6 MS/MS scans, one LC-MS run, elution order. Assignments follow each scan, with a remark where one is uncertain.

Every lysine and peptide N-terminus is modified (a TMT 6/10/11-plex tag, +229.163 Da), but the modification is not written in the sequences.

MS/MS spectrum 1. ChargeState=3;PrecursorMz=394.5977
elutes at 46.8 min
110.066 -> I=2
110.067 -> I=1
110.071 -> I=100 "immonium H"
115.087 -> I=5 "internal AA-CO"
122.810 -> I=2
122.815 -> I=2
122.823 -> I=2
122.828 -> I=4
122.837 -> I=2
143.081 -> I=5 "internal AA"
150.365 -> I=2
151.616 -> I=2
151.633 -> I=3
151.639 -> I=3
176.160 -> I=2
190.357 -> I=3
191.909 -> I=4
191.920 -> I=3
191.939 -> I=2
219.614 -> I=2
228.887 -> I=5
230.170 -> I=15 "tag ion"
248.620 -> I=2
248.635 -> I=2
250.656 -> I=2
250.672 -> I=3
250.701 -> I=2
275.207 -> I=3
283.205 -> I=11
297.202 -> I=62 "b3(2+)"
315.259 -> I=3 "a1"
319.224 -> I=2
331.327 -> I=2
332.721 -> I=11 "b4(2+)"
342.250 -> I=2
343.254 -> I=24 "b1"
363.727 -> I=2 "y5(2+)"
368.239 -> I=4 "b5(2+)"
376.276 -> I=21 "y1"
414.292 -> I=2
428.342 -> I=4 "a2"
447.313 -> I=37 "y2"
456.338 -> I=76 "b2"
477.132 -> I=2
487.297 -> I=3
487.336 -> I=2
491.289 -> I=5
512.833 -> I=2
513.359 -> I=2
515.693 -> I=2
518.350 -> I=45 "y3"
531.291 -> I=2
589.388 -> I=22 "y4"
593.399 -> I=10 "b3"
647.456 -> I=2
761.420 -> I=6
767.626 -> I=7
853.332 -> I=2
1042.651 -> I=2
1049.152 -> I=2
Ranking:
#1 LIHAAAK (confidence 0.95)
Molecular formula: C49[13C]8H98N12[15N]2O12
Measured neutral mass: 1180.771 Da

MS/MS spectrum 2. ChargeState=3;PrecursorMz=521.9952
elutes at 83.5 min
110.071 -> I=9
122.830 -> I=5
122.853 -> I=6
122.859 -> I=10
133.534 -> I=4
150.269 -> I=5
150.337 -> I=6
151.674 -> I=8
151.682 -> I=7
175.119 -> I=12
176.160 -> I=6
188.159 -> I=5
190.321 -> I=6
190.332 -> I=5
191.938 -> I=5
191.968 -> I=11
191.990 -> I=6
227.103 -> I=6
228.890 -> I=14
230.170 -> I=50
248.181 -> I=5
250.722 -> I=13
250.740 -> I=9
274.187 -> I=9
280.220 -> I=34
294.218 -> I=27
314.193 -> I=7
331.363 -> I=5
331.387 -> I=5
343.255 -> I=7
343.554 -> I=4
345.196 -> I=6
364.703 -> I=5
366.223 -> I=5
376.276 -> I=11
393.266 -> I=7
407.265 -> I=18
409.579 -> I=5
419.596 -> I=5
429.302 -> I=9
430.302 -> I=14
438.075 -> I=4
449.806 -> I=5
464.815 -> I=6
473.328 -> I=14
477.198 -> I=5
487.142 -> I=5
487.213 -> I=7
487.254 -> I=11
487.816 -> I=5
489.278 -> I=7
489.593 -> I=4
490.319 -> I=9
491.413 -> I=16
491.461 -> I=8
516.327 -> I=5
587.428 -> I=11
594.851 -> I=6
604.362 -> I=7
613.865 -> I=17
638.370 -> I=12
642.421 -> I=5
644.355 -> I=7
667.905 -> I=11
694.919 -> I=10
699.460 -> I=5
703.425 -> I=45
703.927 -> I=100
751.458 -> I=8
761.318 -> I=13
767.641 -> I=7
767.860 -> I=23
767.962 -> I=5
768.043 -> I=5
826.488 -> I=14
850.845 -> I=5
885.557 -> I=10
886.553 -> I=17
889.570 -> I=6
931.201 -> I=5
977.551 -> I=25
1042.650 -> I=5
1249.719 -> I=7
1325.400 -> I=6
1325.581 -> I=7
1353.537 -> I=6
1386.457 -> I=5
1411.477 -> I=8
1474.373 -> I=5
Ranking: unidentified
Measured neutral mass: 1562.964 Da

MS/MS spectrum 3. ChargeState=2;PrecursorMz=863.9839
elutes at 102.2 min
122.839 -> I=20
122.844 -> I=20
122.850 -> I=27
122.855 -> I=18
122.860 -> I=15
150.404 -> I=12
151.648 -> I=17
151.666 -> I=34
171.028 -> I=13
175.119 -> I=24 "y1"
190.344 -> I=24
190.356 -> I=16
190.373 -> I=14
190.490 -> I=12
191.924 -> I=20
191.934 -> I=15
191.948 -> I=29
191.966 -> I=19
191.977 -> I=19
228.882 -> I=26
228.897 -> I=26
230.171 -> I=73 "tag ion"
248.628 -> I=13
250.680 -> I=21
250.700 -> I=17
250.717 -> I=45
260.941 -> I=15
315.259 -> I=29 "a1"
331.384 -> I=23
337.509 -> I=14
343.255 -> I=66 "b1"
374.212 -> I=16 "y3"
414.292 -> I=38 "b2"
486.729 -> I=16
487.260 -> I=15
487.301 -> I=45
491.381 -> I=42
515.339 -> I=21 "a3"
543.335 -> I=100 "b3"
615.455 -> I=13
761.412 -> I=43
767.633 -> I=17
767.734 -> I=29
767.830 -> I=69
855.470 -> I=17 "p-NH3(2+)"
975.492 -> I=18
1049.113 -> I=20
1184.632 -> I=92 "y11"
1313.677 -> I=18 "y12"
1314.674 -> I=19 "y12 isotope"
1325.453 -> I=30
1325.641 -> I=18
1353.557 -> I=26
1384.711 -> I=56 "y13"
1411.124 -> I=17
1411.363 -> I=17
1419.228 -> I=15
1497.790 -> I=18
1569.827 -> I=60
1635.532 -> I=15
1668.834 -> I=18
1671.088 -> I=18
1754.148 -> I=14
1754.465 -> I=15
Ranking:
#1 IAEPIALSAEEQAR (confidence 0.60)
Measured neutral mass: 1725.953 Da

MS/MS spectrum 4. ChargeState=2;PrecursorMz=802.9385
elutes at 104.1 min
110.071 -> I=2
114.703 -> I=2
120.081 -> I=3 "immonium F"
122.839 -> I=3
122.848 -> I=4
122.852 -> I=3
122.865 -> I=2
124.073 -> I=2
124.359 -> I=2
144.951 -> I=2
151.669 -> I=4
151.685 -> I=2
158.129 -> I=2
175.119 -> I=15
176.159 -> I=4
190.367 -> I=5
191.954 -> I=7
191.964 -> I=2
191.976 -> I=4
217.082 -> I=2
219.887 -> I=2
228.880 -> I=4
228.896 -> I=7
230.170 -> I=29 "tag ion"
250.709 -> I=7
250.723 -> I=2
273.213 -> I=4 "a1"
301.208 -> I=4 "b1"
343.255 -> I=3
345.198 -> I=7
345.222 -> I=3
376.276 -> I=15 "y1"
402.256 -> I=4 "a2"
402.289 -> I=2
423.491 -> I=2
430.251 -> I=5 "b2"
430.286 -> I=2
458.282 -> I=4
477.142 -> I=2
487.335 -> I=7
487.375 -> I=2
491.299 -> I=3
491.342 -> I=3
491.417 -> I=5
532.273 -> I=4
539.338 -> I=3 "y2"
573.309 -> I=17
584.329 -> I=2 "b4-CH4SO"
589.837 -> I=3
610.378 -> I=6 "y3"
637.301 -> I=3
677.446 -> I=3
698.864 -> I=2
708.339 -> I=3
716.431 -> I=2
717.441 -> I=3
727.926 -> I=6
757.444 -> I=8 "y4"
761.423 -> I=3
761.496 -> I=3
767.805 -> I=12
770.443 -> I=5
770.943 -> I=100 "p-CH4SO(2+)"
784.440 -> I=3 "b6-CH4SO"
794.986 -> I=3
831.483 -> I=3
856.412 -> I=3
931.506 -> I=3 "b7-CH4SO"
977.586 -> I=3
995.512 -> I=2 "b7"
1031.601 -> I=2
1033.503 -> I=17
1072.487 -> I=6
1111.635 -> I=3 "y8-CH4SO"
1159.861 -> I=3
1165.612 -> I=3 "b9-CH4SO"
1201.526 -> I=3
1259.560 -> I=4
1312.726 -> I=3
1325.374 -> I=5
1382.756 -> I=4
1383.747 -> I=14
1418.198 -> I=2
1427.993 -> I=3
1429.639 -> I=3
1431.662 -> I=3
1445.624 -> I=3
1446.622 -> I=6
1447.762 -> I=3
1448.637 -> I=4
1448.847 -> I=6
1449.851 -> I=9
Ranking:
#1 AEM[+15.9949]ASLFAYK (confidence 0.70)
Measured neutral mass: 1603.862 Da

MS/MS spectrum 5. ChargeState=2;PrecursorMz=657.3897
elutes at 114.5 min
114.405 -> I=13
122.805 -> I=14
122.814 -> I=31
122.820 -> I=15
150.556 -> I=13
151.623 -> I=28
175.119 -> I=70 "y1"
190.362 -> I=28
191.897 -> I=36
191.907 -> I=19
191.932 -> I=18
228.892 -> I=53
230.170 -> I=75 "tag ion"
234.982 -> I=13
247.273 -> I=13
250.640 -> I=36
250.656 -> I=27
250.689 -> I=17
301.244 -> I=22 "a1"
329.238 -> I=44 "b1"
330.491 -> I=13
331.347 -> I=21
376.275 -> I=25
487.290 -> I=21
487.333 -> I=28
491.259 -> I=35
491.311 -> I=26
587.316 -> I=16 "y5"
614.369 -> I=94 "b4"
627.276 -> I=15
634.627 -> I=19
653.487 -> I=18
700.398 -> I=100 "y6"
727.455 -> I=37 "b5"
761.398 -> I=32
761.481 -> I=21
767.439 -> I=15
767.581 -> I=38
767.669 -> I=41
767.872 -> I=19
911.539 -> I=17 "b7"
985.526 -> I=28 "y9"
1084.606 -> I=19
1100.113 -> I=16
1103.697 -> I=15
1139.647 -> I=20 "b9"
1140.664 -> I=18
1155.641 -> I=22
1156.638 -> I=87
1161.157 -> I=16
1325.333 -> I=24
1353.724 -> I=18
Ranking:
#1 VLGDLPSIDR (confidence 0.60)
Measured neutral mass: 1312.765 Da

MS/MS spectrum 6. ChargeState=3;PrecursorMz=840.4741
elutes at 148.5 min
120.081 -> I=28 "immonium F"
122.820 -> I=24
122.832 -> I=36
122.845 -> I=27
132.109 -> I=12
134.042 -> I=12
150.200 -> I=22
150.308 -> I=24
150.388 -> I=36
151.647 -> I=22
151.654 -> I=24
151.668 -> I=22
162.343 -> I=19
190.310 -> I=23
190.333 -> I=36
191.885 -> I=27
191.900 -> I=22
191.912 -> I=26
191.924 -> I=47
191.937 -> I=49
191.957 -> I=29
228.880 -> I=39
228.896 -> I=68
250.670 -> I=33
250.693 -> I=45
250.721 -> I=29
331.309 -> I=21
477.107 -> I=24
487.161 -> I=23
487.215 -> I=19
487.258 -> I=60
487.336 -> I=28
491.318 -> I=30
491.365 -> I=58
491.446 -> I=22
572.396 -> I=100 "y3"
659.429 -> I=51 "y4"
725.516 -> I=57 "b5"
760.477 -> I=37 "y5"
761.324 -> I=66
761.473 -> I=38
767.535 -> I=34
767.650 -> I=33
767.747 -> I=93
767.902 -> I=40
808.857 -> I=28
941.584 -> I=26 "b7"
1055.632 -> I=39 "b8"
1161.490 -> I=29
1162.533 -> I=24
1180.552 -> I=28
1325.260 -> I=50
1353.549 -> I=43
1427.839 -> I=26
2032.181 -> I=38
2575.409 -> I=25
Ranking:
#1 IAVLVTDNFEDAELTSPVK (confidence 0.90)
Molecular formula: C108[13C]8H189N23[15N]2O36
Measured neutral mass: 2518.400 Da

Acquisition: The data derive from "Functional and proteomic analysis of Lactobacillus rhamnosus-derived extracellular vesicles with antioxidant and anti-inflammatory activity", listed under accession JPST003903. Species: Lacticaseibacillus rhamnosus. Vesicles lysed in 8 M urea, reduced with DTT, alkylated with iodoacetamide, trypsin digested, C18 desalted, TMT 6-plex labelled and pooled; nano-LC on PepMap C18 50 cm, 180 min gradient, Orbitrap Exploris 480. Recorded for this sample: strain: BS-Pro-8 (KCTC 15876BP); material: bacterial vesicles (extracellular vesicles and cell-derived vesicles, pooled); method: TMT 6-plex, nano-LC C18, Orbitrap Exploris 480; tmt channels: extracellular vesicles and cell-derived vesicles. The digesting enzyme was trypsin. How were the ions fragmented? By HCD.